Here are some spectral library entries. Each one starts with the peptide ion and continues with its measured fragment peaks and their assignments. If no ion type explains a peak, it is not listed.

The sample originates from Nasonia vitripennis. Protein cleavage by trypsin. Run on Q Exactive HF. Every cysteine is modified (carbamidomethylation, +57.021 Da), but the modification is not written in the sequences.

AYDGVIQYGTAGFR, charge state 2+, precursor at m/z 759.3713
mz:1283.62 int:10 (y12)
mz:1168.60 int:9 (y11)
mz:1012.52 int:74 (y9)
mz:899.43 int:53 (y8)
mz:771.38 int:36 (y7)
mz:608.31 int:21 (y6)
mz:407.15 int:10 (b4)
mz:350.13 int:8 (b3)
mz:272.12 int:16 (int(DGV))
mz:207.11 int:26 (a2)
mz:175.12 int:36 (y1)
mz:136.08 int:100 (immonium Y)
mz:120.08 int:40 (immonium F)
Estimated probability: 0.99

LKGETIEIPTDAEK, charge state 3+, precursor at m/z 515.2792
mz:902.44 int:7 (y8)
mz:773.41 int:11 (y7)
mz:771.42 int:36 (b7)
mz:753.41 int:7 (b7-H2O)
mz:660.32 int:100 (y6)
mz:563.26 int:13 (y5)
mz:529.29 int:9 (b5)
mz:462.22 int:8 (y4)
mz:385.17 int:9 (int(PTDA))
mz:347.19 int:10 (y3)
mz:330.66 int:37 (y6++)
mz:314.13 int:8 (int(PTD))
mz:147.11 int:20 (y1)
mz:130.09 int:10 (y1-NH3)
mz:129.10 int:46 (y1-H2O)
Estimated probability: 0.99

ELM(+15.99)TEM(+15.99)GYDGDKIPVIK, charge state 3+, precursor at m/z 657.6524
mz:1204.66 int:17 (y11)
mz:984.57 int:24 (y9)
mz:869.54 int:26 (y8)
mz:864.91 int:15 (y15++)
mz:832.91 int:16 (y15-CH4SO++)
mz:791.39 int:45 (y14++)
mz:782.38 int:14 (y14-H2O++)
mz:759.40 int:33 (y14-CH4SO++)
mz:740.87 int:29 (y13++)
mz:731.87 int:14 (y13-H2O++)
mz:708.87 int:18 (y13-CH4SO++)
mz:697.50 int:11 (y6)
mz:676.35 int:41 (y12++)
mz:644.35 int:16 (y12-CH4SO++)
mz:602.83 int:28 (y11++)
mz:569.40 int:12 (y5)
mz:456.32 int:100 (y4)
mz:435.27 int:29 (y8++)
mz:378.13 int:9 (int(M(+15.99)TE))
mz:372.16 int:79 (b3-H2O)
mz:326.17 int:12 (b3-CH4SO)
mz:310.21 int:12 (int(IPV))
mz:260.20 int:42 (y2)
mz:249.09 int:12 (int(M(+15.99)T))
mz:243.13 int:15 (b2)
mz:225.12 int:17 (b2-H2O)
mz:215.14 int:72 (a2)
mz:197.13 int:54 (int(PV))
mz:169.13 int:9 (int(PV-CO))
mz:147.11 int:47 (y1)
mz:136.08 int:35 (immonium Y)
Estimated probability: 0.99

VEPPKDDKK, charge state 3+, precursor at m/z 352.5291
mz:730.41 int:41 (y6)
mz:712.40 int:6 (y6-H2O)
mz:681.36 int:19 (int(PPKDDK))
mz:633.35 int:3 (y5)
mz:584.30 int:10 (int(PKDDK))
mz:553.26 int:38 (int(PPKDD))
mz:505.26 int:9 (y4)
mz:487.25 int:4 (y4-H2O)
mz:469.75 int:16 (y8-H2O++)
mz:456.21 int:12 (int(PKDD))
mz:438.24 int:10 (int(PPKD))
mz:414.24 int:76 (y7++)
mz:405.23 int:26 (y7-H2O++)
mz:390.23 int:6 (y3)
mz:365.71 int:28 (y6++)
mz:356.70 int:3 (y6-H2O++)
mz:341.18 int:8 (int(PKD))
mz:275.21 int:39 (y2)
mz:257.20 int:3 (y2-H2O)
mz:229.12 int:36 (b2)
mz:226.15 int:9 (int(PK))
mz:201.12 int:100 (a2)
mz:195.62 int:2 (y3++)
mz:195.11 int:2 (int(PP))
mz:147.11 int:38 (y1)
mz:130.09 int:21 (y1-NH3)
mz:129.10 int:90 (y1-H2O)
mz:102.06 int:22 (immonium E)
mz:101.11 int:2 (immonium K)
mz:84.08 int:55 (immonium K-NH3)
mz:84.05 int:3 (immonium E-H2O)
Estimated probability: 0.99